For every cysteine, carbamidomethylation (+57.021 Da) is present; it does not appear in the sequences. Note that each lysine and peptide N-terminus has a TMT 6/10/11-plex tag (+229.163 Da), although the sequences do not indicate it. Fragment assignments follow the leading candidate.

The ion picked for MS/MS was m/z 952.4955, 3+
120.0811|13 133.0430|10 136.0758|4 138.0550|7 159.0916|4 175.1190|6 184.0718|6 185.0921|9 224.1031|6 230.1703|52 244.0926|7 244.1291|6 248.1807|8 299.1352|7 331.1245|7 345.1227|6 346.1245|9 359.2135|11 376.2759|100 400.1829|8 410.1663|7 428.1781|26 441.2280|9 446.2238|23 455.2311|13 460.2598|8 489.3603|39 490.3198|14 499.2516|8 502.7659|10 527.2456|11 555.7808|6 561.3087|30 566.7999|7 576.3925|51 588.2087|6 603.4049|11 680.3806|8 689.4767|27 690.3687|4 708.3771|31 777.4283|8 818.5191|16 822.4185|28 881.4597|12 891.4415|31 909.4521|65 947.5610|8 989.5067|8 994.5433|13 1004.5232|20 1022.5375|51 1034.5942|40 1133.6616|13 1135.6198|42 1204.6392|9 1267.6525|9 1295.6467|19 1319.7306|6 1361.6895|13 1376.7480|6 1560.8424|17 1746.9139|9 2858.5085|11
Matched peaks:
- y1+, 376.2759
- y2+, 489.3603
- y3+, 576.3925
- y4+, 689.4767
- y5+, 818.5191
- y6+, 947.5610
- y7+, 1034.5942
- y8+, 1133.6616
- y10+, 1319.7306
- y11+, 1376.7480
- y13+, 1560.8424
- b1+, 359.2135
- b2+, 460.2598
- b3+, 561.3087
- b4+, 708.3771
- b5+, 822.4185
- b6+, 909.4521
- b7+, 1022.5375
- b8+, 1135.6198
- b9+, 1295.6467
- b4-H2O+, 690.3687
- b6-H2O+, 891.4415
- b7-H2O+, 1004.5232
- a4+, 680.3806
- a6+, 881.4597
- a7+, 994.5433
- a9+, 1267.6525
- internal PS, 185.0921
- internal GGE, 244.0926
- internal PSGG, 299.1352
- internal SGGE, 331.1245
- internal CPS, 345.1227
- internal SEE, 346.1245
- internal PSGGE, 428.1781
- internal PSGGEV, 527.2456
- imm(F), 120.0811
- imm(C(cam)), 133.0430
- intact tag, 230.1703
Proposed peptides:
#1 ETTFNSLLCPSGGEVSEELSLK, probability 0.99
Molecular formula: C118[13C]8H205N27[15N]2O43S
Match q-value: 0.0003
Protein: Alpha-2-macroglobulin (A2M, P01023)
Protein positions: 913-934
Organism: Homo sapiens
Neutral mass: 2854.465 Da
Order taken from the database: P10-S11, G13-E14

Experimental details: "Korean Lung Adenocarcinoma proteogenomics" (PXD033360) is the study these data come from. The specimen is from Homo sapiens. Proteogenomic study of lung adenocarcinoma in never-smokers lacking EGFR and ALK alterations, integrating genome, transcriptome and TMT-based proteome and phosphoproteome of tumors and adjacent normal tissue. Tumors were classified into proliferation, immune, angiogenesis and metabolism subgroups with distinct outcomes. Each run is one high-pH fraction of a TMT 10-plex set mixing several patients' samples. The digestion used trypsin. Data were collected with HCD fragmentation on Q Exactive.